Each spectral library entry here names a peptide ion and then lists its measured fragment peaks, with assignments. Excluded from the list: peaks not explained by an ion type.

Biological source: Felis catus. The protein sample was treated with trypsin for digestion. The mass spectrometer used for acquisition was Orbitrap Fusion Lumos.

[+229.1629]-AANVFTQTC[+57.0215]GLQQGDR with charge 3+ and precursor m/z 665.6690
101.071 62 Q immonium
120.080 501 F immonium
133.042 41 C(cam) immonium
175.118 176 y1+
212.103 54 internal TQ-H2O
230.113 91 internal TQ
230.169 61 tag ion
231.112 68 internal FT-H2O
249.123 33 internal FT
301.207 52 b1+
331.142 34 internal C[+57.0215]GL
347.167 125 y3+
372.244 98 b2+
457.214 31 y4-H2O+
458.202 32 y4-NH3+
458.292 34 a3+
467.212 28 y8++
475.226 130 y4+
486.287 755 b3+
557.360 254 a4+
572.761 51 y10-H2O++
585.355 999 b4+
586.257 54 y5-NH3+
603.284 208 y5+
704.430 68 a5+
716.367 87 y6+
732.423 501 b5+
756.362 44 y7-NH3+
773.389 425 y7+
805.473 42 a6+
815.461 131 b6-H2O+
833.471 180 b6+
916.398 38 y8-NH3+
933.419 425 y8+
943.514 28 b7-H2O+
961.532 56 b7+
1017.444 31 y9-NH3+
1034.466 445 y9+
1034.581 30 a8+
1044.566 33 b8-H2O+
1062.578 49 b8+
1144.516 41 y10-H2O+
1145.499 100 y10-NH3+
1162.523 101 y10+
1245.567 28 y11-H2O+
1263.574 146 y11+
Estimated confidence: 0.99

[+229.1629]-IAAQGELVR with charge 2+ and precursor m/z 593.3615
101.071 52 Q immonium
158.092 161 y1-NH3+
175.118 618 y1+
230.170 999 tag ion
257.160 133 y2-NH3+
315.259 321 a1+
343.254 363 b1+
387.271 109 y3+
414.291 161 b2+
485.330 175 b3+
584.357 97 parent-H2O++
613.388 297 b4+
670.408 169 b5+
771.456 118 a6+
772.431 311 y7+
799.450 881 b6+
843.467 746 y8+
912.533 415 b7+
1011.593 190 b8+
Estimated confidence: 0.99

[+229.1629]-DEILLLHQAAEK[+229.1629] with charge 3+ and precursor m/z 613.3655
110.071 799 H immonium
230.170 395 tag ion
266.125 144 internal HQ
345.196 76 b1+
376.276 443 y1+
379.223 96 y5-H2O++
456.759 136 y6++
474.238 113 b2+
505.317 202 y2+
532.322 232 b7++
559.330 107 a3+
576.355 349 y3+
587.323 392 b3+
596.350 264 b8++
607.690 187 parent-NH3+++
631.866 102 b9++
647.392 695 y4+
700.408 741 b4+
758.423 170 y5-NH3+
775.450 341 y5+
813.491 999 b5+
912.506 179 y6+
926.574 622 b6+
Estimated confidence: 0.99

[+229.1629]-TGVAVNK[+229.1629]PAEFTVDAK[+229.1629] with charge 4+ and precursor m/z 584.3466
120.080 107 F immonium
169.097 62 internal PA
230.170 222 tag ion
231.114 25 internal FT-H2O
249.123 27 internal FT
298.139 122 internal PAE
376.275 254 y1+
388.238 50 b2+
447.312 361 y2+
459.312 31 a3+
472.307 80 internal NK[+229.1629]
487.307 117 b3+
544.326 30 y3-H2O+
558.343 277 b4+
562.338 709 y3+
564.859 999 b7++
648.904 151 b9++
657.413 90 b5+
661.407 161 y4+
713.426 484 b10++
762.453 70 y5+
771.451 37 b6+
786.959 234 b11++
828.478 343 b12-H2O++
837.485 139 b12++
944.528 27 b14++
Estimated confidence: 0.98